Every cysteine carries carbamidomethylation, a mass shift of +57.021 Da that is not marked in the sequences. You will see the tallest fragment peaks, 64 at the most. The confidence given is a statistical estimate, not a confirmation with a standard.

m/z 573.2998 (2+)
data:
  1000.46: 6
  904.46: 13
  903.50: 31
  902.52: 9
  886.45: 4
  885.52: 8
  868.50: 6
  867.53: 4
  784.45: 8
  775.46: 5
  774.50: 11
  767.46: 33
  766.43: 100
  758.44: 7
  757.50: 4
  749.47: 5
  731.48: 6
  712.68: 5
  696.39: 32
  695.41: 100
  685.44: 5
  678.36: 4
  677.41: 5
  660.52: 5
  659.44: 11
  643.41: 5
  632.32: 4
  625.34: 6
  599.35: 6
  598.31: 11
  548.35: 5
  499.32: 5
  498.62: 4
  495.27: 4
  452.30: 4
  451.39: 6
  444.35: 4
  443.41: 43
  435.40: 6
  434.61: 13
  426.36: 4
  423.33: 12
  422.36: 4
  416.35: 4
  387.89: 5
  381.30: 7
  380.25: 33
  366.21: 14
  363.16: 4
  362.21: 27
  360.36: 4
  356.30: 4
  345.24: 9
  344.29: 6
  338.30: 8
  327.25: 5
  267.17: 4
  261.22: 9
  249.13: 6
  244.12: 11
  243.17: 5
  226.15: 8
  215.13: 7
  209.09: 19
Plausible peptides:
- LEHAFSVTNK (0.99)
PTMs: none | Intensity explained: 68% | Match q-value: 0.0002 | From protein: Acyl-coenzyme A dehydrogenase (B9G79_08260, A0A1Z3N7Y6) | Species: Bdellovibrio bacteriovorus | Precursor neutral mass: 1144.585 Da
What each peak is: y2 (261.22); y5 (548.35); y6 (695.41); y7 (766.43); y8 (903.50); b3 (380.25); b4 (451.39); b5 (598.31); b6 (685.44); b7 (784.45); y2-NH3 (244.12); y3-H2O (344.29); y3-NH3 (345.24); y6-H2O (677.41); y7-NH3 (749.47); b8-H2O (867.53); a2 (215.13); a4 (423.33); y3 or b3-H2O (362.21); b8++ or y8-H2O++ (443.41); b3 13C (381.30); b5 13C (599.35); y6 13C (696.39); y7 13C (767.46); y8 13C (904.46)

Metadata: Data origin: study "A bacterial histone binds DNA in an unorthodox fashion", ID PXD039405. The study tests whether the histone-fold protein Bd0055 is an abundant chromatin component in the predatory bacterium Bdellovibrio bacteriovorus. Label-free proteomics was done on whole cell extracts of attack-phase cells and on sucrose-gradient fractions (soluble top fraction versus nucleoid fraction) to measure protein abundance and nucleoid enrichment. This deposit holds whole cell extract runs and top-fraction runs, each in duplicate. Sample conditions: organism: Bdellovibrio bacteriovorus; material: cells; extract: sucrose gradient top fraction (soluble cytosolic proteins); method: LTQ Orbitrap Velos, CID, 120 min stepped gradient. Proteins were proteolysed with trypsin. Note that fragmentation was by CID. MS2 resolution: low (0.5 m/z tolerance).